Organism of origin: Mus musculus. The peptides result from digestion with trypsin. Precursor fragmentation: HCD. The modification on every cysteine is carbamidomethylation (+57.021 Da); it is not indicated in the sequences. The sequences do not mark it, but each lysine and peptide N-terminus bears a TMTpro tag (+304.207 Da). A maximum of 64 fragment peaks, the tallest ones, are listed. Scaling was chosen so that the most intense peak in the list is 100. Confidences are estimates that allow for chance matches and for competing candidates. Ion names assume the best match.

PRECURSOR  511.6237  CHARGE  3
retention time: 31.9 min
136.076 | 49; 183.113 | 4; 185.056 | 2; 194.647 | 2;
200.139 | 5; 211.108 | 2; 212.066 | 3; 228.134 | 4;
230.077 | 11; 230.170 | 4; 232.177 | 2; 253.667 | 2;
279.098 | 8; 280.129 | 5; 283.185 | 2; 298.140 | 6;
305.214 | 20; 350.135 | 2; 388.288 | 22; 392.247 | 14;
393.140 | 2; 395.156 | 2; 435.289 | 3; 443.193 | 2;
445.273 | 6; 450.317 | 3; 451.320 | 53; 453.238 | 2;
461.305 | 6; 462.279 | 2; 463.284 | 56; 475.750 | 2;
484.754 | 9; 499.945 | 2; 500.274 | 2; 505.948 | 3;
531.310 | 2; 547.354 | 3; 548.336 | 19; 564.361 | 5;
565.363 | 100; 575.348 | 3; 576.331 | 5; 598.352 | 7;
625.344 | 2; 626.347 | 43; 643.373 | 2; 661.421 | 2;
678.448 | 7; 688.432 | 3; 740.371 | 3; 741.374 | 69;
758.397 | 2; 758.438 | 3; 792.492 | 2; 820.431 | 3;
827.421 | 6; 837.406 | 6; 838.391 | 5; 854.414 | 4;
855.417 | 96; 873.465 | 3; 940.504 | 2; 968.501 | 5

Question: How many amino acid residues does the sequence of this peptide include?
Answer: 8 amino acid residues.

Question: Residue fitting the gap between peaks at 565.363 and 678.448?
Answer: Delta = 113.085; match: leucine or isoleucine (L/I) (residue mass 113.084).

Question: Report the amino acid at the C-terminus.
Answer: Lysine (K)

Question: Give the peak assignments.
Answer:
imm(Y)	136.076
int NL-CO	200.139
int NL	228.134
int DN	230.077
int YD	279.098
y2^2+	283.185
tag ion	305.214
int AYD	350.135
b1	392.247
int YDN	393.140
a2	435.289
b2-H2O	445.273
y1	451.320
b2	463.284
prec-NH3^3+	505.948
y2-H2O	547.354
y2-NH3	548.336
y2	565.363
a3	598.352
b3	626.347
y3-NH3	661.421
y3	678.448
b4	741.374
y4	792.492
a5	827.421
b5-H2O	837.406
b5-NH3	838.391
b5	855.417
a6	940.504
b6	968.501

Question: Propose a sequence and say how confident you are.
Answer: SAYDNLNK
Chance of being right: 0.99